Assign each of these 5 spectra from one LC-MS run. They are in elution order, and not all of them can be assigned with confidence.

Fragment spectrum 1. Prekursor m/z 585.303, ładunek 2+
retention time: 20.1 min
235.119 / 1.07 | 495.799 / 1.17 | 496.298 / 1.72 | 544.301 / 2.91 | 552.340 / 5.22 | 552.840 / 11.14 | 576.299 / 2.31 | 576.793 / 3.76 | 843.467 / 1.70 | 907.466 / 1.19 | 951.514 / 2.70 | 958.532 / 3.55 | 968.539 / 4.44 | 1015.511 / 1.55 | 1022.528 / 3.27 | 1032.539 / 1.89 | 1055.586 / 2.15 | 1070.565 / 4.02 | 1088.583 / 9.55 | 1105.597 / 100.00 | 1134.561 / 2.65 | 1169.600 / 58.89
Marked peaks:
ion	m/z
b2	235.12
precursor-H2O 2+	576.30
precursor-NH3 2+	576.79
b7-CH4SO	843.47
b7	907.47
y8-CH4SO	968.54
y8-NH3	1015.51
y8	1032.54
precursor	1169.60
Peptide: HPVM[Oxidation]RRNPF (90%)
Molecular formula: C51H80N18O12S | Calculated monoisotopic mass: 1168.5924 Da | Matched intensity: 34% | Bonds covered: 3 of 8 | Precursor neutral mass: 1168.591 Da

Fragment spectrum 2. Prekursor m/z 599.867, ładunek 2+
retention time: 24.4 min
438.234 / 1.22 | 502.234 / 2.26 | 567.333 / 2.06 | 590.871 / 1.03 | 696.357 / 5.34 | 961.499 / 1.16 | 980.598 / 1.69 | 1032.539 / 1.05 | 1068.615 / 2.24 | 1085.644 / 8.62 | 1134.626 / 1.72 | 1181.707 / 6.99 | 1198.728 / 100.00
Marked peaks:
ion	m/z
precursor-H2O 2+	590.87
b8	980.60
y9-NH3	1068.62
y9	1085.64
precursor	1198.73
Peptide: LPRSEKLRSL (60%)
Precursor neutral mass: 1197.719 Da
Likely co-fragmented peptide: APRSFHPPAAM[Oxidation] [z=2] - y5 502.23, b6 696.36, b9 961.50, b10 1032.54

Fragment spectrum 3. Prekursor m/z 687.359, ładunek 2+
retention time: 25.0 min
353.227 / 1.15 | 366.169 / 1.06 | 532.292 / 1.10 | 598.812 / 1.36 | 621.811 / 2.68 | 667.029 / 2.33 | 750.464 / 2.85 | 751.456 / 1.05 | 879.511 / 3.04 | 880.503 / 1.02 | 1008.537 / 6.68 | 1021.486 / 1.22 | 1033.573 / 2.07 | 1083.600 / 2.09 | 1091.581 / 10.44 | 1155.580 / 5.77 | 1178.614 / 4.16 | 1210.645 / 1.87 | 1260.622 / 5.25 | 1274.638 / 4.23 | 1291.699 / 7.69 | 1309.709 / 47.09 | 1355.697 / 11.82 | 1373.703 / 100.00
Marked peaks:
ion	m/z
b3	353.23
y3	366.17
b11 2+	621.81
b7	750.46
b8	879.51
b9	1008.54
y9	1021.49
b10-CH4SO	1091.58
b10	1155.58
b11-CH4SO	1178.61
y11-CH4SO	1210.65
y11	1274.64
precursor	1373.70
Peptide: VPRAPTKEEM[Oxidation]SL (90%)
Molecular formula: C58H100N16O20S | Calculated monoisotopic mass: 1372.7021 Da | Matched intensity: 64% | Bonds covered: 7 of 11 | Precursor neutral mass: 1372.703 Da

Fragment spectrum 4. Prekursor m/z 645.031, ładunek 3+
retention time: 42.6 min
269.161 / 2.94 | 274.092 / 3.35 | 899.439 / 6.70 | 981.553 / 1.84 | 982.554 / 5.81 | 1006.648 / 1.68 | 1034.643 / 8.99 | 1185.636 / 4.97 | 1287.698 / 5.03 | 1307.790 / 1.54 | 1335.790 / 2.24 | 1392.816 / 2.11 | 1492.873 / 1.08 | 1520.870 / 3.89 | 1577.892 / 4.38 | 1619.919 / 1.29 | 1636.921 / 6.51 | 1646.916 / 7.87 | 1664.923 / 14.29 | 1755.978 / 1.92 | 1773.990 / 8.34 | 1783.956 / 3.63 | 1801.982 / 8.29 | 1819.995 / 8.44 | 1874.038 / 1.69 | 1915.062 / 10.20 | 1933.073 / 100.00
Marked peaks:
ion	m/z
y2	269.16
y9	899.44
a9	1006.65
b9	1034.64
a12	1307.79
b12	1335.79
b13	1392.82
a14	1492.87
b14	1520.87
b15	1577.89
a16	1636.92
b16-H2O	1646.92
b16	1664.92
a17	1773.99
b17-H2O	1783.96
b17	1801.98
precursor	1933.07
Peptide: RPRILIVGEPGFGQGSHL (90%)
Molecular formula: C87H141N27O23 | Calculated monoisotopic mass: 1932.0694 Da | Matched intensity: 81% | Bonds covered: 7 of 17 | Precursor neutral mass: 1932.071 Da

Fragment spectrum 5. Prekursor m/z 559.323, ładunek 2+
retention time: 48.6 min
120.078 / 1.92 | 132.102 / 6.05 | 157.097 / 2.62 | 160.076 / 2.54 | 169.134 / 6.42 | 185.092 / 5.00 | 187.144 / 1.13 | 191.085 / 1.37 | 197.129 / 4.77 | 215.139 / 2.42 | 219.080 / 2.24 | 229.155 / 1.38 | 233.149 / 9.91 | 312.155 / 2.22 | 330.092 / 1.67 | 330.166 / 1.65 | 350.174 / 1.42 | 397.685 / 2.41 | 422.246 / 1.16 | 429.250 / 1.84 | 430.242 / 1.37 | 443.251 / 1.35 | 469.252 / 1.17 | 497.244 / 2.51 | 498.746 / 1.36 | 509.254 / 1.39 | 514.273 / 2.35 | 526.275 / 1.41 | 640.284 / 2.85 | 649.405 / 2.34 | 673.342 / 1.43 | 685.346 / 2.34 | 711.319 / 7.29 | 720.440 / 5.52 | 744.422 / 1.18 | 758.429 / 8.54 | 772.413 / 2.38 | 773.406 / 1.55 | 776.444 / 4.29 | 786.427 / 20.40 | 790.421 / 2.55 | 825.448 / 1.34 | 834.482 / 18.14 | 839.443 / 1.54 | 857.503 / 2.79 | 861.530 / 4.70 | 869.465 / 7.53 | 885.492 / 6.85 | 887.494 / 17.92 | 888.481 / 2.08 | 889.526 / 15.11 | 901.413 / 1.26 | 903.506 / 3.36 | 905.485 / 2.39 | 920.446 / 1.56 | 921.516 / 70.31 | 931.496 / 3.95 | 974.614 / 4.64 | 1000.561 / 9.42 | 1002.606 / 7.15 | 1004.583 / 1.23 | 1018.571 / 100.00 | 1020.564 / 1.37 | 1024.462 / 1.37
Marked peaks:
ion	m/z
Imm-F	120.08
y1	132.10
internal PS-CO	157.10
a2	169.13
internal PS	185.09
b2	197.13
y2-H2O	215.14
y2	233.15
b8 2+	443.25
internal PSNAR	526.28
y5	649.41
internal PSNARF	673.34
y6	720.44
b7	772.41
y7	834.48
a8	857.50
b8	885.49
y8-H2O	903.51
y8	921.52
y9-H2O	1000.56
y9	1018.57
Peptide: VPSNARFLTL (99%)
Molecular formula: C51H84N14O14 | Calculated monoisotopic mass: 1116.6291 Da | Matched intensity: 63% | Bonds covered: 8 of 9 | Precursor neutral mass: 1116.631 Da

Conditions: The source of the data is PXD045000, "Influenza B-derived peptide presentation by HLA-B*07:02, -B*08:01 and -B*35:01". Organism of origin: Homo sapiens. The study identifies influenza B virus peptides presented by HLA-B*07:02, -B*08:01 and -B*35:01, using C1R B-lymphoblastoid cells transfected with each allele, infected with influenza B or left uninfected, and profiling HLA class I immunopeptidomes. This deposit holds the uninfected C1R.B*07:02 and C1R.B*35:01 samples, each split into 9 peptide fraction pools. Sample conditions: strain: C1R.B*07:02; material: B-lymphoblastoid cells; genotype: transfected with HLA-B*07:02; treatment: uninfected; extract: HLA class I peptides immunopurified with W6/32 antibody; fraction: pool 4. Peptides analyzed as is, no protease digest. The measurements were made on Q Exactive.